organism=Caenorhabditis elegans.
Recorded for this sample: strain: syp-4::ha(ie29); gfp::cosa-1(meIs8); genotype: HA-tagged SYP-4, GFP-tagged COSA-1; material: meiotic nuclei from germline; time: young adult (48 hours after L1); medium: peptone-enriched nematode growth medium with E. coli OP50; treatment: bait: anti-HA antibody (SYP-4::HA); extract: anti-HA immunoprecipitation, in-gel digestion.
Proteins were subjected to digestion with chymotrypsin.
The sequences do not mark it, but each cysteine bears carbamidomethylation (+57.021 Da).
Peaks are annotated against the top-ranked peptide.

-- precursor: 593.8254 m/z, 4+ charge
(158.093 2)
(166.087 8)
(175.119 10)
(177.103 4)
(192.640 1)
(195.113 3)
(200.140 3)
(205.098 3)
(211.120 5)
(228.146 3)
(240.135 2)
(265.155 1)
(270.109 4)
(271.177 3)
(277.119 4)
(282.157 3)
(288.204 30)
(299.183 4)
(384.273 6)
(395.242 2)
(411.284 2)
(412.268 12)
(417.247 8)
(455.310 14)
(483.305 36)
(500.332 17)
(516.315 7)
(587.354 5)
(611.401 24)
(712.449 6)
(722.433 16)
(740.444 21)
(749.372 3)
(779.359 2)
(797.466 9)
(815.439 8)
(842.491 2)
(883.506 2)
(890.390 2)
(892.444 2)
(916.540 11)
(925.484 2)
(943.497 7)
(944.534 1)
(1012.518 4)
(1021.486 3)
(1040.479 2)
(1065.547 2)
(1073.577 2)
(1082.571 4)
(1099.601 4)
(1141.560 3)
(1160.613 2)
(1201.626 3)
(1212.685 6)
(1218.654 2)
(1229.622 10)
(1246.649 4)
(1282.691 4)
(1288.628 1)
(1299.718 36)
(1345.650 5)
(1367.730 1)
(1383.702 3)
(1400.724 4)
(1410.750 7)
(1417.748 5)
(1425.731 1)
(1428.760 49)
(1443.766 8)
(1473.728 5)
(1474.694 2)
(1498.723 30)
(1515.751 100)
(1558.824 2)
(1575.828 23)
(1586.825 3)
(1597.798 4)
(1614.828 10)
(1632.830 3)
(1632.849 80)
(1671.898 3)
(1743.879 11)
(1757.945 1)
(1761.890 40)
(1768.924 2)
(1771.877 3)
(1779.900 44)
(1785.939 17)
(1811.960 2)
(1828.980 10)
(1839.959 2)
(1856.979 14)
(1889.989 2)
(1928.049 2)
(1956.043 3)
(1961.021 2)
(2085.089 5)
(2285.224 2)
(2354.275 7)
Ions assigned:
- y1, 175.119
- y2, 288.204
- y3, 417.247
- y4, 516.315
- y5, 587.354
- y8, 815.439
- y9, 943.497
- y10, 1099.601
- y11, 1212.685
- y12, 1299.718
- y13, 1428.760
- y14, 1575.828
- y15, 1632.849
- y16, 1761.890
- y17, 1889.989
- y18, 1961.021
- b2, 228.146
- b3, 299.183
- b4, 412.268
- b5, 483.305
- b6, 611.401
- b7, 740.444
- b8, 797.466
- b9, 944.534
- b10, 1073.577
- b11, 1160.613
- b16, 1671.898
- b17, 1785.939
- b18, 1856.979
- b19, 1956.043
- b20, 2085.089
- y1-NH3, 158.093
- y2-NH3, 271.177
- y9-H2O, 925.484
- y10-NH3, 1082.571
- y12-NH3, 1282.691
- y13-H2O, 1410.750
- y15-H2O, 1614.828
- y16-H2O, 1743.879
- b2-NH3, 211.120
- b3-NH3, 282.157
- b4-NH3, 395.242
- b7-H2O, 722.433
- b17-NH3, 1768.924
- b18-NH3, 1839.959
- a4, 384.273
- a5, 455.310
- a7, 712.449
- a9, 916.540
- a17, 1757.945
- a18, 1828.980
- a19, 1928.049
- internal GF-CO, 177.103
- internal AK, 200.140
- internal GF, 205.098
- internal FE, 277.119
Rank 1: ARAIAKEGFESIRQGGNAVEIR
Est. probability: 99%
Modifications: none
Formula: C101H170N34O32
Calculated monoisotopic mass: 2371.2720 Da
Bonds covered: 19 of 21
Species: Caenorhabditis elegans
Observed mass: 2371.272 Da
Order not shown by the fragments: A1-R2